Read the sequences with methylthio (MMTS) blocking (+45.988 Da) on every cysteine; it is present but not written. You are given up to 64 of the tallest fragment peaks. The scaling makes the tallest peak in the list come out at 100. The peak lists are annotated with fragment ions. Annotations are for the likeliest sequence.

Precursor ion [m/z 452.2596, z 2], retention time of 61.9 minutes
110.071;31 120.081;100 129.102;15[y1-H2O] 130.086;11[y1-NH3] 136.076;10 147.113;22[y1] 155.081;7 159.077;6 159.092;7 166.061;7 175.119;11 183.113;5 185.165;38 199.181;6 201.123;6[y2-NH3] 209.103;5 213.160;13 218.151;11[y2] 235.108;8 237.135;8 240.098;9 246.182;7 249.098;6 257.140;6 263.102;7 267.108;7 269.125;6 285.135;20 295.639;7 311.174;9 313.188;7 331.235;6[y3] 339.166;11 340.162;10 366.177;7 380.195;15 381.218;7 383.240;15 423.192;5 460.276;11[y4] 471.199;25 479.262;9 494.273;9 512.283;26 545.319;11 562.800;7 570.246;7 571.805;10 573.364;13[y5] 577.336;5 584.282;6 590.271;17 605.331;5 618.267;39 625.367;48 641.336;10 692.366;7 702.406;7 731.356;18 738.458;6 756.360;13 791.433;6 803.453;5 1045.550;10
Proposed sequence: QTTIELAK (prob. 0.85)
Modified residues: none
Calculated mass: 902.5073 Da
Share of listed intensity explained: 11%
Order not shown by the fragments: Q1-T3
Another precursor seems to contribute: FHADFLLEHVK (3+, m/z 452.58): y2 246.182, b2 285.135, y3 383.240, b4 471.199, y4 512.283, b5 618.267, y5 625.367, b6 731.356, y6 738.458

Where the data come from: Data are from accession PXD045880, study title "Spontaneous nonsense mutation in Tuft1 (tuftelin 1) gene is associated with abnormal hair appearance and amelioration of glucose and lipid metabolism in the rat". The origin of the sample is Rattus norvegicus. Conditions of this sample: strain: BXH6 recombinant inbred; material: liver; genotype: wild type. The digesting enzyme was trypsin. How were the spectra acquired? On Orbitrap Exploris 480, using HCD.